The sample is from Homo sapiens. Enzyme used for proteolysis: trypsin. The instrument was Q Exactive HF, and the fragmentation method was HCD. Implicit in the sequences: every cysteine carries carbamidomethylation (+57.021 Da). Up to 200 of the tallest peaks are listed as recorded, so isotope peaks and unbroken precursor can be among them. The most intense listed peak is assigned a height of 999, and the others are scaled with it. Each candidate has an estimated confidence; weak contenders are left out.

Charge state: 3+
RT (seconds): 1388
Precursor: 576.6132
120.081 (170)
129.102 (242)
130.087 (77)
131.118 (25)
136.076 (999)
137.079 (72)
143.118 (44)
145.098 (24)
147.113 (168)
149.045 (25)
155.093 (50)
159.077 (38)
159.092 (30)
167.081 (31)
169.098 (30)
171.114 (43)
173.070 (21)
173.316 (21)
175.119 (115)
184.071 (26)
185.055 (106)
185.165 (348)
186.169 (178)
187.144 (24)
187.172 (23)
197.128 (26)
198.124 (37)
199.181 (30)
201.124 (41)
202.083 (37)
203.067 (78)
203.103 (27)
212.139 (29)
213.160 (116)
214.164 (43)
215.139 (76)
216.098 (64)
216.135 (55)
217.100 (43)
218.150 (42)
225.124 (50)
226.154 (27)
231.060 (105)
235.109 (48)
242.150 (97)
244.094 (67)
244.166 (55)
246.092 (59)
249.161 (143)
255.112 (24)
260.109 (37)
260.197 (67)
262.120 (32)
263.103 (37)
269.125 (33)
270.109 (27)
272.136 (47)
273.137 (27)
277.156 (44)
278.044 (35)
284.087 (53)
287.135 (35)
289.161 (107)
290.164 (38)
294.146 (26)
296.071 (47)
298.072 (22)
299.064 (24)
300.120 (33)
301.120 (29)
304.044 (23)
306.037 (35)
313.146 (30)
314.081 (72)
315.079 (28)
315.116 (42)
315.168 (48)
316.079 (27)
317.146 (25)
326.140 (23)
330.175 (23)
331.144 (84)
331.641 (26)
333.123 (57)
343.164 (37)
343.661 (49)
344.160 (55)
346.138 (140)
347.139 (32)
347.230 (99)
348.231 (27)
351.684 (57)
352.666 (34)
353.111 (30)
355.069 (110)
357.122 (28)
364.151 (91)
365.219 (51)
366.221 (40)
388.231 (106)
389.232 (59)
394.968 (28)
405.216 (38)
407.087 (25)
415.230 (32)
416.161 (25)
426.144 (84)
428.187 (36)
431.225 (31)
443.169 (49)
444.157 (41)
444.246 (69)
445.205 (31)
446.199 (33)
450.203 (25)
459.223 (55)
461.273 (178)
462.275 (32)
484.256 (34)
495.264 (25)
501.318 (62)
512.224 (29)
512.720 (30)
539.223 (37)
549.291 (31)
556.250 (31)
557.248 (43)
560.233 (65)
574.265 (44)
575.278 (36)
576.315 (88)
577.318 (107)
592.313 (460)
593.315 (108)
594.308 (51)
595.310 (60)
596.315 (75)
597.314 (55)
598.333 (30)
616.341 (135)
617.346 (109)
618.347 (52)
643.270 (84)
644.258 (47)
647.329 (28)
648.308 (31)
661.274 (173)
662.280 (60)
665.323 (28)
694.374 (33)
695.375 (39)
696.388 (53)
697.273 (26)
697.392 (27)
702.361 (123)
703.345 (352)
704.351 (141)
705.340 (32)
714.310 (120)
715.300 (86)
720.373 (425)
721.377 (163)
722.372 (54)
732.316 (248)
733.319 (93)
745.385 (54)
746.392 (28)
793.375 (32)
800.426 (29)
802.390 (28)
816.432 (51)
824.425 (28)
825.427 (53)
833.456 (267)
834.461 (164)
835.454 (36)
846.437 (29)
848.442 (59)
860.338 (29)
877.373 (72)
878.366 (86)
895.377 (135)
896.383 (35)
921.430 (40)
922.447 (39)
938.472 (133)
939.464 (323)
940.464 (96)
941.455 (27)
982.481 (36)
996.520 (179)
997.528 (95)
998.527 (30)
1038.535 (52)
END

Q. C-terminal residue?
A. K, lysine.

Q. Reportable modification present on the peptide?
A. No modifications to list.

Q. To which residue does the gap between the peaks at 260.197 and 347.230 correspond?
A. The spacing of 87.033 matches serine (S), whose residue mass is 87.032.

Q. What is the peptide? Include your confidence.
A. DDSKNTAYLQMNSLK (99%)

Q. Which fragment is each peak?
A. 136.076 [immonium Y]; 592.313 [y5]; 720.373 [y6]; 703.345 [y6-17]; 833.456 [y7]; 732.316 [b7]; 129.102 [y1-18]; 996.520 [y8]; 461.273 [y4]; 661.274 [b6]; 147.113 [y1]; 834.461 [y7 isotope]; 721.377 [y6 isotope]; 249.161 [internal-YL-28]; 704.351 [y6-17 isotope]; 895.377 [b8]; 702.361 [y6-18]; 714.310 [b7-18]; 593.315 [y5 isotope]; 231.060 [b2]; 347.230 [y3]; 242.150 [internal-LQ]; 997.528 [y8 isotope]; 733.319 [b7 isotope]; 331.144 [b6^2+]; 643.270 [b6-18]; 203.067 [a2]; 130.087 [y1-17]; 877.373 [b8-18]; 137.079 [immonium Y isotope]; 444.246 [y4-17]; 260.197 [y2]; 560.233 [b5]; 216.098 [internal-NT]; 662.280 [b6 isotope]; 246.092 [internal-MN]; 351.684 [y6-18^2+]; 333.123 [internal-MNS]; 216.135 [internal-SK]; 816.432 [y7-17]; 235.109 [internal-AY]; 315.168 [internal-NSL]; 644.258 [b6-17]; 277.156 [internal-YL]; 201.124 [internal-SL]; 405.216 [internal-YLQ]; 260.109 [internal-QM]; 198.124 [internal-SK-18]; 202.083 [internal-NS]; 287.135 [internal-NTA]; 896.383 [b8 isotope]; 269.125 [internal-NTA-18]; 415.230 [internal-KNTA]; 462.275 [y4 isotope]; 431.225 [internal-SKNT]; 445.205 [internal-DSKN]; 998.527 [y8 2nd isotope]; 348.231 [y3 isotope]; 184.071 [internal-NS-18]; 330.175 [internal-SKN]

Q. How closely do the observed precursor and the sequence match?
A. The expected m/z is 576.6138, making the error -1.1 ppm.